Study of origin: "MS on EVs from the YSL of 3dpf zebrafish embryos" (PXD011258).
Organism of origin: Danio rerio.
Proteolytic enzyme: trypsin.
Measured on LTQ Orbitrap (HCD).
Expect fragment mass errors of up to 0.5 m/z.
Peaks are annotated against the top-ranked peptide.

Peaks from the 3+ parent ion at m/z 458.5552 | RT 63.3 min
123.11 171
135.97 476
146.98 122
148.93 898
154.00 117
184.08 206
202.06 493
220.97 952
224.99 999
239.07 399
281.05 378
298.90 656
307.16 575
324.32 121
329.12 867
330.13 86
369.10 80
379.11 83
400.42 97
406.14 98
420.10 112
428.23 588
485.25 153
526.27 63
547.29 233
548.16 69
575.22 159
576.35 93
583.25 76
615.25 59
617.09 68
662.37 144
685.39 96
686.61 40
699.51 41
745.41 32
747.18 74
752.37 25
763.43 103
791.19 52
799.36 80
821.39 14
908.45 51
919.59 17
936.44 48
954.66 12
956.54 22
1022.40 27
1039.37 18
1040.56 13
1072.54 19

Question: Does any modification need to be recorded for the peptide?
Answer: Yes: carbamidomethylation on C10.

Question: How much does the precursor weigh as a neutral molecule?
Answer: With 1.00728 as the proton mass, (m/z − 1.00728) × 3 = 1372.644 Da.

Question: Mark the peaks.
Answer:
135.97  immonium Y
146.98  y1
154.00  y2²⁺
307.16  y2
329.12  b3
400.42  y6²⁺
420.10  y3
428.23  b4
547.29  a5
575.22  b5
583.25  y4
662.37  b6
791.19  b7
799.36  y6
936.44  b8-H2O

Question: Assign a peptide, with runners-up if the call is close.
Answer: RGDVFSEYIC(+57.02)K (very strong)

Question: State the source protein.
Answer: Milk fat globule EGF and factor V/VIII domain-containing b (mfge8b, A0A2R8QFX4), residues 91 to 101.

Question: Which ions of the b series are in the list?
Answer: b3, b4, b5, b6 and b7.

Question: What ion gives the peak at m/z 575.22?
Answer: The peak at m/z 575.22 is the ion b5, which here means the first 5 residues (RGDVF), charge 1+.

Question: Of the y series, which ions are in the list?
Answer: y1, y2, y3, y4 and y6.